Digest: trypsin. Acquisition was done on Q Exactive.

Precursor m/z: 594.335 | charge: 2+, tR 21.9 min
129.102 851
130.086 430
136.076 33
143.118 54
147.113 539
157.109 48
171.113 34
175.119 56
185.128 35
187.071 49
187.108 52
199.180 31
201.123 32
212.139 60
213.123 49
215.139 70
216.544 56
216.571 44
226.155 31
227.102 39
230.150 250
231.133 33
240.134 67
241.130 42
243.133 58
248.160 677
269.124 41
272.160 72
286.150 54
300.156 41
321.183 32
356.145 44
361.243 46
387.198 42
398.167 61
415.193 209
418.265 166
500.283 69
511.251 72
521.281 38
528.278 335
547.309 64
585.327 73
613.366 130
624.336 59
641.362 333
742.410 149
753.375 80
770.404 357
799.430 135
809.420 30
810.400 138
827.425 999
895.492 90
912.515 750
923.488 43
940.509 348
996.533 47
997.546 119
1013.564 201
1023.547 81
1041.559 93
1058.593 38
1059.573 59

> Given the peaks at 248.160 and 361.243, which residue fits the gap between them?
Measured gap 113.083 versus residue mass 113.084: a match to leucine or isoleucine (L/I).

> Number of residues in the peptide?
The peptide is 10 residues long.

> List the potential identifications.
REEIIEGLTK - 99%

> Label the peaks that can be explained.
147.113 y1 +K, 248.160 y2 +T, 361.243 y3 +L, 418.265 y4 +G, 547.309 y5 +E, 286.150 b2 +RE, 415.193 b3 +E, 528.278 b4 +I, 641.362 b5 +I, 321.183 b5++, 770.404 b6 +E, 827.425 b7 +G, 940.509 b8 +L, 1041.559 b9 +T, 521.281 b9++, 129.102 y1-H2O, 130.086 y1-NH3, 230.150 y2-H2O, 231.133 y2-NH3, 269.124 b2-NH3, 398.167 b3-NH3, 511.251 b4-NH3, 624.336 b5-NH3, 753.375 b6-NH3, 809.420 b7-H2O, 810.400 b7-NH3, 923.488 b8-NH3, 1023.547 b9-H2O, 387.198 a3, 500.283 a4, 613.366 a5, 742.410 a6, 799.430 a7, 912.515 a8, 1013.564 a9, 585.327 parent-H2O++, 143.118 GL-CO internal, 171.113 GL internal, 187.071 EG internal, 215.139 LT internal, 243.133 EI internal, 272.160 GLT internal, 300.156 IEG internal

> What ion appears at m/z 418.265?
That's y4 at m/z 418.265, in other words the last 4 residues (GLTK), charge 1+.

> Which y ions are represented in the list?
y1, y2, y3, y4 and y5.

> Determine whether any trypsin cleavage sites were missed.
Yes; the enzyme missed 1, after R1.

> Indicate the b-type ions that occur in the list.
b2, b3, b4, b5, b6, b7, b8 and b9.